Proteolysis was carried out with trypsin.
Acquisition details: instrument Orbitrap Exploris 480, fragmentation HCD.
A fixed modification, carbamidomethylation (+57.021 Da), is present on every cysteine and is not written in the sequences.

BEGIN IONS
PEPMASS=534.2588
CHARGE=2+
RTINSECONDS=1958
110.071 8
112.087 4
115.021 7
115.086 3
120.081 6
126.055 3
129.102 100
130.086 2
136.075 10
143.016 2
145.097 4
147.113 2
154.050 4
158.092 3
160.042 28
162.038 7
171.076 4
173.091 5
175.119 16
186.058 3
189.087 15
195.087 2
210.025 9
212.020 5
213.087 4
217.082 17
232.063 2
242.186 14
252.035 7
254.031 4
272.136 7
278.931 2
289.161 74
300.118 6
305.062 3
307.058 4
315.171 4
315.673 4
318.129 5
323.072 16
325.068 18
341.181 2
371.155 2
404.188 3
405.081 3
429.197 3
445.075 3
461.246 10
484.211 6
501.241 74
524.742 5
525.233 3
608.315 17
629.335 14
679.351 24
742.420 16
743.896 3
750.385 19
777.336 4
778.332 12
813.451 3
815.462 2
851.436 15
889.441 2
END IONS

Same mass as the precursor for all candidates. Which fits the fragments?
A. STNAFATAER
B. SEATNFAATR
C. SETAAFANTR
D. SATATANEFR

C (SETAAFANTR). Totals of matched b and y ions: 2 for A, 4 for B, 8 for C and 1 for D.

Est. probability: 98%
What each peak is: y(1) = 175.12, y(4) = 461.25, y(5) = 608.32, y(6) = 679.35, y(7) = 750.39, y(8) = 851.44, b(2) = 217.08, b(3) = 318.13, y(1)-NH3 = 158.09, b(3)-H2O = 300.12, b(4)-H2O = 371.16, a(2) = 189.09, R-NH3 immonium = 112.09, F immonium = 120.08